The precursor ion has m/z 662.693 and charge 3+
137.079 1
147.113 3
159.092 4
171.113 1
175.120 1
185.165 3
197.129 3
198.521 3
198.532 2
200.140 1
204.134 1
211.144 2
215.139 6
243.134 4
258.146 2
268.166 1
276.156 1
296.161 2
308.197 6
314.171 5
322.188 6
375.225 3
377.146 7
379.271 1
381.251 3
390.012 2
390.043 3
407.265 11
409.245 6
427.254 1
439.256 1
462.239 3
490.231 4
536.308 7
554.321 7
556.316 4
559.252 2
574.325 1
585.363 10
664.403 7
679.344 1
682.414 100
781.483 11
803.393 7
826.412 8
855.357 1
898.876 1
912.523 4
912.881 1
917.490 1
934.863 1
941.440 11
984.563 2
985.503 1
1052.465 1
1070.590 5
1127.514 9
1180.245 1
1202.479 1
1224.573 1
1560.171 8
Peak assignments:
147.113 → y1 +K
276.156 → y2 +E
375.225 → y3 +V
585.363 → y5 +PI
682.414 → y6 +P
781.483 → y7 +V
912.523 → y8 +M
1070.590 → y10 +SA
243.134 → b2 +EL
314.171 → b3 +A
427.254 → b4 +L
574.325 → b5 +F
803.393 → b8 +GGD
258.146 → y2-H2O
664.403 → y6-H2O
296.161 → b3-H2O
409.245 → b4-H2O
556.316 → b5-H2O
985.503 → b10-H2O
215.139 → a2
197.129 → VP internal
211.144 → PI internal
308.197 → PPI internal
377.146 → FGGD internal
407.265 → VPPI internal
439.256 → PIVE internal
536.308 → PPIVE internal
Peptide matches: {"ELALFGGDISAMVPPIVEK": "near certain"}
Modified residues: none
Monoisotopic mass: 1985.0544 Da
Share of listed intensity explained: 69%
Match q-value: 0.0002
Protein match: Phosphopantetheine adenylyltransferase (coaD, A0A0B7GTR9)
Protein positions: 133-151
Observed mass: 1985.057 Da
Another precursor seems to contribute: TPWDFLEDFR/2 at m/z 663.31, with y1 175.120, y2 322.188, y5 679.344, y6 826.412, y7 941.440, y8 1127.514, y9 1224.573

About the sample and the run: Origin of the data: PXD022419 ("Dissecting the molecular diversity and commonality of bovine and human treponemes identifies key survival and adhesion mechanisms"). Recorded for this sample: organism: Treponema phagedenis; material: cell pellet. Cleaved with trypsin. The mass spectrometer was Q Exactive.